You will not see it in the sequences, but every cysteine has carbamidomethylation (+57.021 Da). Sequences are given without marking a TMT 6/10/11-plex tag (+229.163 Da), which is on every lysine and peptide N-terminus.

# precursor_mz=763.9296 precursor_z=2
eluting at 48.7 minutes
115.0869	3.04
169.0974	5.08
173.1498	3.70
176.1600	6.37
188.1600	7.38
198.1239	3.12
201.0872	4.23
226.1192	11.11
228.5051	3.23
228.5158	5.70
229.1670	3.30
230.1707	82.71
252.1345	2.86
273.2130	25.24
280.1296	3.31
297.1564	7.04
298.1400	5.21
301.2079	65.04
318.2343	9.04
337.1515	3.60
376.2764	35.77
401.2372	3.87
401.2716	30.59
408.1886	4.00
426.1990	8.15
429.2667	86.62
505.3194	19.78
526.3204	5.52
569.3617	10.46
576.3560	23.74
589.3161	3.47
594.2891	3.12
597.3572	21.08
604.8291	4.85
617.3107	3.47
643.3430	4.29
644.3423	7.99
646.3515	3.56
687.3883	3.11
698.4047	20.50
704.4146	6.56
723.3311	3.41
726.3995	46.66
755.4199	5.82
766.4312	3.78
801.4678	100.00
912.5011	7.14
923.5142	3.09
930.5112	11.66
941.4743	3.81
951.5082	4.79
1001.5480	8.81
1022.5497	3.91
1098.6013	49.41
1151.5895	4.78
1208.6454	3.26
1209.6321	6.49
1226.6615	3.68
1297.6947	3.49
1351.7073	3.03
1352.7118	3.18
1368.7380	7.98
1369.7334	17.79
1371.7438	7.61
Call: AQPAEPQAEK (near certain, 99%)
PTMs: only the fixed ones | Molecular formula: C61[13C]8H113N15[15N]2O21 | Calculated mass: 1525.8506 Da | Intensity explained: 85% | Backbone bonds with an ion: 9 of 9 | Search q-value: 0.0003 | Precursor neutral mass: 1525.845 Da
Peak identities:
115.0869	3.04 ?
169.0974	5.08 int PA
173.1498	3.70 ?
176.1600	6.37 ?
188.1600	7.38 ?
198.1239	3.12 int QP-CO
201.0872	4.23 int AE
226.1192	11.11 int QP
228.5051	3.23 ?
228.5158	5.70 ?
229.1670	3.30 ?
230.1707	82.71 intact tag
252.1345	2.86 ?
273.2130	25.24 a1
280.1296	3.31 int PAE-H2O
297.1564	7.04 int QPA
298.1400	5.21 int PAE
301.2079	65.04 b1
318.2343	9.04 ?
337.1515	3.60 ?
376.2764	35.77 y1
401.2372	3.87 y5 2+
401.2716	30.59 a2
408.1886	4.00 ?
426.1990	8.15 int QPAE
429.2667	86.62 b2
505.3194	19.78 y2
526.3204	5.52 b3
569.3617	10.46 a4
576.3560	23.74 y3
589.3161	3.47 ?
594.2891	3.12 int PAEPQA
597.3572	21.08 b4
604.8291	4.85 y9-H2O 2+
617.3107	3.47 ?
643.3430	4.29 ?
644.3423	7.99 ?
646.3515	3.56 ?
687.3883	3.11 y4-NH3
698.4047	20.50 a5
704.4146	6.56 y4
723.3311	3.41 ?
726.3995	46.66 b5
755.4199	5.82 parent-NH3 2+
766.4312	3.78 ?
801.4678	100.00 y5
912.5011	7.14 y6-H2O
923.5142	3.09 a7
930.5112	11.66 y6
941.4743	3.81 ?
951.5082	4.79 b7
1001.5480	8.81 y7
1022.5497	3.91 b8
1098.6013	49.41 y8
1151.5895	4.78 b9
1208.6454	3.26 y9-H2O
1209.6321	6.49 y9-NH3
1226.6615	3.68 y9
1297.6947	3.49 ?
1351.7073	3.03 ?
1352.7118	3.18 ?
1368.7380	7.98 ?
1369.7334	17.79 ?
1371.7438	7.61 ?

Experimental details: The biological source of the sample is Saccharomyces cerevisiae. Cleavage enzyme: trypsin. Data acquired on Q Exactive.